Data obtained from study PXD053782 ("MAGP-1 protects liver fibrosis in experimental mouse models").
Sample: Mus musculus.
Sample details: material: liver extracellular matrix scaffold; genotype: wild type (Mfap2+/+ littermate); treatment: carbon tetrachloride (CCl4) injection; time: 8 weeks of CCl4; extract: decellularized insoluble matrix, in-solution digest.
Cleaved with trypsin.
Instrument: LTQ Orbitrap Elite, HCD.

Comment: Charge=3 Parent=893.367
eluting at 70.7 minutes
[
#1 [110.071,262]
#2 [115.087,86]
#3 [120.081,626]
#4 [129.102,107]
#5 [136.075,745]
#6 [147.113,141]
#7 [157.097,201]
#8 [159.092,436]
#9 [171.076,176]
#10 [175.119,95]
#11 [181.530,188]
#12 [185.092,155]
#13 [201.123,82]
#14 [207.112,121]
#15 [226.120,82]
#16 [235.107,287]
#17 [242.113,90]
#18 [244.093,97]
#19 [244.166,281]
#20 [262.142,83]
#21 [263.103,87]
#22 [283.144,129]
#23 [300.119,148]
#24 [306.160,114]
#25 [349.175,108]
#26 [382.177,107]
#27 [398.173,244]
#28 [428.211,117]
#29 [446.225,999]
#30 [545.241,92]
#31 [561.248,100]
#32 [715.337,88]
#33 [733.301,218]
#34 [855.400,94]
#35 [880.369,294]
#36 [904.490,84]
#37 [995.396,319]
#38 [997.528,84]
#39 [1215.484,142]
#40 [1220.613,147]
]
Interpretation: YAYFIGGDAGDAFDGYDFGDDPSDK - almost certain, 99%
Elemental formula: C121H156N26O44; Backbone bonds with an ion: 13 of 24; Protein: Fibrinogen gamma chain (Fgg, Q8VCM7); Protein positions: 303-327; Taxon: Mus musculus; Measured neutral mass: 2677.079 Da; Cleavage: one end was not made by the enzyme
Peaks accounted for: 120.081 immonium F; 129.102 y(1)-18; 136.075 immonium Y; 147.113 y(1); 157.097 int. PS-28; 185.092 int. PS; 207.112 a(2); 235.107 b(2); 244.093 int. GDA; 262.142 y(2); 263.103 int. FD; 300.119 int. DPS; 349.175 y(3); 382.177 int. AYF; 398.173 b(3); 428.211 y(4)-18; 446.225 y(4); 545.241 b(4); 561.248 y(5); 715.337 b(6); 733.301 y(7); 880.369 y(8); 995.396 y(9); 1215.484 y(11)